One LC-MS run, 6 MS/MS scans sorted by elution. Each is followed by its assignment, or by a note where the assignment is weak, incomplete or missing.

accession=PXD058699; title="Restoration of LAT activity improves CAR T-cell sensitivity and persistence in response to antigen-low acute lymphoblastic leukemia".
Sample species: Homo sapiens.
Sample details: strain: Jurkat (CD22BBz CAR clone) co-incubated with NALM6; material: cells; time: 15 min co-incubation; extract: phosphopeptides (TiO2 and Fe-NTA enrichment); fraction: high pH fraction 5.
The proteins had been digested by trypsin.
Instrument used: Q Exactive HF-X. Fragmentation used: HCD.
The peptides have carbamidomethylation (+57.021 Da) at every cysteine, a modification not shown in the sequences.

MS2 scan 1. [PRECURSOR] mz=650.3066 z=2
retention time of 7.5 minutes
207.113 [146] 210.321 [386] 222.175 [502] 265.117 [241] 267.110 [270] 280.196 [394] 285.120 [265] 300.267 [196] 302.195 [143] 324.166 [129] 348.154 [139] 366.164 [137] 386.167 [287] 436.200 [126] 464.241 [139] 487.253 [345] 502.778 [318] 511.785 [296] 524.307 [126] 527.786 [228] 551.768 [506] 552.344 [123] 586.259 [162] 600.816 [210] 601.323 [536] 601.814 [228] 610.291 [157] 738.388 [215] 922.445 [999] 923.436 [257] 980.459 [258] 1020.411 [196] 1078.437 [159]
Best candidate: FK[+4.0251]S[+79.9663]DSGSLGDAK[+4.0251] 75%; other 25%
What each peak is:
y2	222.175
b2	280.196
b4-H3PO4	464.241
y11-H3PO4 2+	527.786
p-H3PO4 2+	601.323
y8	738.388
y10-H3PO4	922.445
b10-H3PO4	980.459
y10	1020.411
b10	1078.437

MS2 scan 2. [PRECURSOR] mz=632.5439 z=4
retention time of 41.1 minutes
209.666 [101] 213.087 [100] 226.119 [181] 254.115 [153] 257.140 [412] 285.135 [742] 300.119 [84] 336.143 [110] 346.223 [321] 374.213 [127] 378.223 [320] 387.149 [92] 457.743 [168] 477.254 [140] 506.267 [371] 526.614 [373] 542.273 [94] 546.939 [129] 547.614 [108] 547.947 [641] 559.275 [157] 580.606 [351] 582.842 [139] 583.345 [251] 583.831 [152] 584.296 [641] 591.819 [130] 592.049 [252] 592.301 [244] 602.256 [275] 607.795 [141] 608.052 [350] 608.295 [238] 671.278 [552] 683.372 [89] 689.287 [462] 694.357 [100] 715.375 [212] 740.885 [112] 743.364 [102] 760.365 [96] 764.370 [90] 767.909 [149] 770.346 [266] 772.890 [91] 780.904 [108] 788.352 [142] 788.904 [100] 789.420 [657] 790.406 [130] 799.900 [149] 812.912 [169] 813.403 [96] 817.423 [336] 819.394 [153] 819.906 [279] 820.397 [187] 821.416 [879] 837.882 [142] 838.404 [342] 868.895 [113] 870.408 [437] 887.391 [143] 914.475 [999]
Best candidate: HFSTESVPDEEGR[+6.0201]QS[+79.9663]PAM[+15.9949]R[+6.0201]PR[+6.0201] 90%
Protein: Microtubule-associated serine/threonine-protein kinase 2 (MAST2, Q6P0Q8)
What each peak is:
int. PD	213.087
a2	257.140
b2	285.135
b6-H2O 2+	336.143
y6-CH4SO 2+	346.223
y6 2+	378.223
int. EGR[+6.0201]Q	477.254
y14 3+	580.606
b5	602.256
p-H3PO4 4+	608.052
b6-H2O	671.278
b6	689.287
y12-H3PO4 2+	715.375
a7	760.365
y12 2+	764.370
b7-H2O	770.346
y13-H3PO4 2+	772.890
b7	788.352
y14-H3PO4 2+	821.416
b15-H3PO4 2+	837.882
y14-CH4SO 2+	838.404
y14 2+	870.408
y16-H3PO4 2+	914.475

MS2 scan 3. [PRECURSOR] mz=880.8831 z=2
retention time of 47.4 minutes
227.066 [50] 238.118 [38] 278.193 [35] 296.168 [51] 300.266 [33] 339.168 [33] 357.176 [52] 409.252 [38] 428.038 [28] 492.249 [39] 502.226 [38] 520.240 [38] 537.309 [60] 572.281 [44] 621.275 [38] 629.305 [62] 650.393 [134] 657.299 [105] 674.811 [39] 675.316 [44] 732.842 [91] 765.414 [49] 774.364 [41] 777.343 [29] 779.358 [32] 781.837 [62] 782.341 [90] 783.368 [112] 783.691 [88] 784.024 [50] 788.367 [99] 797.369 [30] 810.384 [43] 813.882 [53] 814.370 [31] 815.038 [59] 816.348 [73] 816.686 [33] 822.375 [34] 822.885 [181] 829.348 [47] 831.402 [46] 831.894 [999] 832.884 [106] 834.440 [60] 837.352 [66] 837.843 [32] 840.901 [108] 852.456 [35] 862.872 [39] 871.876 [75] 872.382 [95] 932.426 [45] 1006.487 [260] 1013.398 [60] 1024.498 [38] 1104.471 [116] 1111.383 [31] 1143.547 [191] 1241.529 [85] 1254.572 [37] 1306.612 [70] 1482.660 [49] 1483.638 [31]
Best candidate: no reliable match

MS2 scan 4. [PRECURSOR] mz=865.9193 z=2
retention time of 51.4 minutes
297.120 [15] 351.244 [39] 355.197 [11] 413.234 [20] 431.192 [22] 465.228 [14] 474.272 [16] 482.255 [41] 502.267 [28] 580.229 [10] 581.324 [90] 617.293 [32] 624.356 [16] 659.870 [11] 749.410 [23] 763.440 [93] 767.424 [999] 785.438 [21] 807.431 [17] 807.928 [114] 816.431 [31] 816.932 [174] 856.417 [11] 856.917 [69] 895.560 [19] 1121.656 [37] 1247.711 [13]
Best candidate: EGQAGS[+79.9663]PEK[+4.0251]PLSDLGR[+6.0201] 90%
What each peak is:
b3-H2O	297.120
y3	351.244
y12-H3PO4 2+	624.356
y13-H3PO4 2+	659.870
y7	763.440
p-H3PO4 2+	816.932
p-H2O 2+	856.917
y8	895.560
y10	1121.656
y12-H3PO4	1247.711

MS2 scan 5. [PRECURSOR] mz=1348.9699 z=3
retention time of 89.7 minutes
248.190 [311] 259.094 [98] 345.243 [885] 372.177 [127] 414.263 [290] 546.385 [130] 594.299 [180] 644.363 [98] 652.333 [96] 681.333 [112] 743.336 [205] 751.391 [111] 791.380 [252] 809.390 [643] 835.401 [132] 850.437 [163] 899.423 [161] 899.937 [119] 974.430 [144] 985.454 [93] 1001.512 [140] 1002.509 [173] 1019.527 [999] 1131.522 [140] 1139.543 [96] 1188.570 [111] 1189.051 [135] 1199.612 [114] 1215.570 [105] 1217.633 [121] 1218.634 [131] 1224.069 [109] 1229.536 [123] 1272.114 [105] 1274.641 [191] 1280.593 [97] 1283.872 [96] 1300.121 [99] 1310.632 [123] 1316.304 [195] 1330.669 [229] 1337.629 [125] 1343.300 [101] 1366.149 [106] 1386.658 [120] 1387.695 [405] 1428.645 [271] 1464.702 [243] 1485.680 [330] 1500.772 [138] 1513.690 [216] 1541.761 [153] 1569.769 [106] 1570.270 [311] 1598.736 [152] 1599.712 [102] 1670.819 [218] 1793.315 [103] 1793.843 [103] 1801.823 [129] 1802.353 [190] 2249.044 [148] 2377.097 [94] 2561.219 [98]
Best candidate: LSQQHSQPLPTGPGLEGFEEDGAALGPEAGEEGDK[+4.0251]S[+79.9663]PPK[+4.0251] 99%
Protein: Isoform 2 of Bromodomain-containing protein 1 (BRD1, O95696-2)
What each peak is:
y2	248.190
int. EE	259.094
y3	345.243
y4-H3PO4	414.263
y5-H3PO4	546.385
b5	594.299
y5	644.363
b6	681.333
y14 2+	743.336
b7-H2O	791.380
b7	809.390
y16 2+	835.401
y18-H3PO4 2+	850.437
y18 2+	899.423
b9-H2O	1001.512
b19 2+	1002.509
b9	1019.527
y10	1131.522
b23 2+	1188.570
b11-H2O	1199.612
b24-NH3 2+	1215.570
b11	1217.633
b11 iso1	1218.634
b24 2+	1224.069
b25-NH3 2+	1272.114
b12	1274.641
b26-H2O 2+	1300.121
p-H3PO4 3+	1316.304
y13-H3PO4	1330.669
y26 2+	1337.629
p-NH3 3+	1343.300
y14-H3PO4	1387.695
y13	1428.645
y30-H3PO4 2+	1464.702
y14	1485.680
y15-H3PO4	1500.772
y30 2+	1513.690
y32-H3PO4 2+	1569.769
y32-H3PO4 2+ iso1	1570.270
y15	1598.736
b16	1670.819
b36-H3PO4 2+	1801.823

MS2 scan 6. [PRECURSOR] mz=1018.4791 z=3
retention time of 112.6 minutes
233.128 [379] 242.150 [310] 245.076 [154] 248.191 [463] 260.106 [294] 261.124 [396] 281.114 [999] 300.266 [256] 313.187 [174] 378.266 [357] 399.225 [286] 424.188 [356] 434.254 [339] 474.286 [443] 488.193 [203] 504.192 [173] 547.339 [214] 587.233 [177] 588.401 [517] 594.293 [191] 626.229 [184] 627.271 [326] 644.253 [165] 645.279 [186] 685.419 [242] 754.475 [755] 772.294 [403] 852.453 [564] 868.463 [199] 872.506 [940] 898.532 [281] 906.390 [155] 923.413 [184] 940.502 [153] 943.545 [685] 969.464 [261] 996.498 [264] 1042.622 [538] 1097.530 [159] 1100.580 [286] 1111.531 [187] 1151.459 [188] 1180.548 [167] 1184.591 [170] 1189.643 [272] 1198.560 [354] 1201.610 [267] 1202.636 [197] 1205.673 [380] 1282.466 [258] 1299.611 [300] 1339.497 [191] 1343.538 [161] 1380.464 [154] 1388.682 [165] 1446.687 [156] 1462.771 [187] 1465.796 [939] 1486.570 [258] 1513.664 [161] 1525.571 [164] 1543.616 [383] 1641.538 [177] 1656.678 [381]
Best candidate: ETTQNALQT[+79.9663]PCYTPYYVAPEVLGPEK[+4.0251] 30%; ETTQNALQTPCY[+79.9663]TPYYVAPEVLGPEK[+4.0251] 30%; ETTQNALQTPCYT[+79.9663]PYYVAPEVLGPEK[+4.0251] 20%; other 20%
The doubt is over which residue is modified.
Protein: MAP kinase-activated protein kinase 3 (MAPKAPK3, Q16644)
What each peak is for the leading candidate:
int. ALQ	313.187
int. EVLG	399.225
int. PYY	424.188
y4	434.254
y5	547.339
int. PYYVA	594.293
b6-H2O	627.271
b6	645.279
y8	872.506
y9	943.545
b9-H3PO4	969.464
y10	1042.622
y11	1205.673
y13	1465.796